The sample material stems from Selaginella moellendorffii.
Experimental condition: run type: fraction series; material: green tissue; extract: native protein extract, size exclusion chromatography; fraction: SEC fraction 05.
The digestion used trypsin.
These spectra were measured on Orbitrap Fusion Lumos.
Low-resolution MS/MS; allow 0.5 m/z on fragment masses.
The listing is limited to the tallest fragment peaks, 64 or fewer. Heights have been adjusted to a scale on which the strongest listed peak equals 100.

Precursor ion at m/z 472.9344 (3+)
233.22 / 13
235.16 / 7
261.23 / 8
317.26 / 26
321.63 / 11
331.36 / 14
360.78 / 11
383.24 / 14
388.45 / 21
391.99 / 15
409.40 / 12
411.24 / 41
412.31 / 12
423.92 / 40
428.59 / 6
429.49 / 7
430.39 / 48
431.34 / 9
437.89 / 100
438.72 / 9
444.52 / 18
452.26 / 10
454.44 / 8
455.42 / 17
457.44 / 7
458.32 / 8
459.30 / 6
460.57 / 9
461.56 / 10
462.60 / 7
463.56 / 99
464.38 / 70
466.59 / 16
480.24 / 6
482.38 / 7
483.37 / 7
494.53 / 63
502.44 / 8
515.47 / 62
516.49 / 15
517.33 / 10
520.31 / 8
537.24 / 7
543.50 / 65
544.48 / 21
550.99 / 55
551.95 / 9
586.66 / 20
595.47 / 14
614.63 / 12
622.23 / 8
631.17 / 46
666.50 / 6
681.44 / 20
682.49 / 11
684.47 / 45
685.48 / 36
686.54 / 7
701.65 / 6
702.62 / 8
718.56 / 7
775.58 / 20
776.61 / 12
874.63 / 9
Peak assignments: 317.26 is y3 | 388.45 is b7 2+ | 430.39 is y4 | 431.34 is y4 isotope | 437.89 is b8 2+ | 494.53 is b9 2+ | 543.50 is y5 | 544.48 is y5 isotope | 550.99 is b10 2+ | 586.66 is b11 2+ | 631.17 is y11 2+ | 775.58 is b7 | 776.61 is b7 isotope | 874.63 is b8
Proposed sequence: GVDKEM[Oxidation]VVLLAAR [secure, 99%]
Cleavages seen: 6 of 12
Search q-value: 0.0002
Residues whose order the peaks leave open: G1-V2, D3-V7, A12-R13